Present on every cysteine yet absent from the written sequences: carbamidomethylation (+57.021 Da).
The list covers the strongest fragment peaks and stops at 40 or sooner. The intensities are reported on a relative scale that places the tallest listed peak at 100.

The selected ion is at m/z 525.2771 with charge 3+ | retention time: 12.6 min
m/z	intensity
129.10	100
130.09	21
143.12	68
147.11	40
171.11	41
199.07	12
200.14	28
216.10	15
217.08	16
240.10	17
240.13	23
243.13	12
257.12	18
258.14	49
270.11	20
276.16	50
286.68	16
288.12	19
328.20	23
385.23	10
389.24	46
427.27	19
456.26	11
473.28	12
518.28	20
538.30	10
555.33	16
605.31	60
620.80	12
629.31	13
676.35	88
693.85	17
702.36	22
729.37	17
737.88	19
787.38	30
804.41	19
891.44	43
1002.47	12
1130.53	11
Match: VAKQQQSQASEIEK
Confidence in the match: secure
Other candidates: nothing close
Explained intensity: 92%; Neutral mass: 1572.809 Da
Explained peaks:
ion	m/z
y1-H2O	129.10
y1-NH3	130.09
a2	143.12
y1	147.11
b2	171.11
internal-SE-H2O	199.07
internal-AK	200.14
internal-QS	216.10
internal-SE	217.08
internal-EI	243.13
internal-QQ	257.12
y2-H2O	258.14
internal-ASE-H2O	270.11
y2	276.16
internal-ASE	288.12
internal-AKQ	328.20
y3	389.24
b4	427.27
internal-AKQQ	456.26
y4	518.28
b5-NH3	538.30
b5	555.33
y5	605.31
y11-H2O 2+	629.31
y6	676.35
y12-NH3 2+	693.85
y12 2+	702.36
y13-NH3 2+	729.37
y13 2+	737.88
y7-NH3	787.38
y7	804.41
y8	891.44
y9-NH3	1002.47
y10-NH3	1130.53

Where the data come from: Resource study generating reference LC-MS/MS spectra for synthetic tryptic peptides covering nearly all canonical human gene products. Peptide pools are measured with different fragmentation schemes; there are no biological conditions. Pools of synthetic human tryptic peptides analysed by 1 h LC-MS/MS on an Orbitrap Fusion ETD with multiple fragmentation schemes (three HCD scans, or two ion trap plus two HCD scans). The sample: run type: standard. Note that fragmentation was by HCD. Source: synthetic peptides.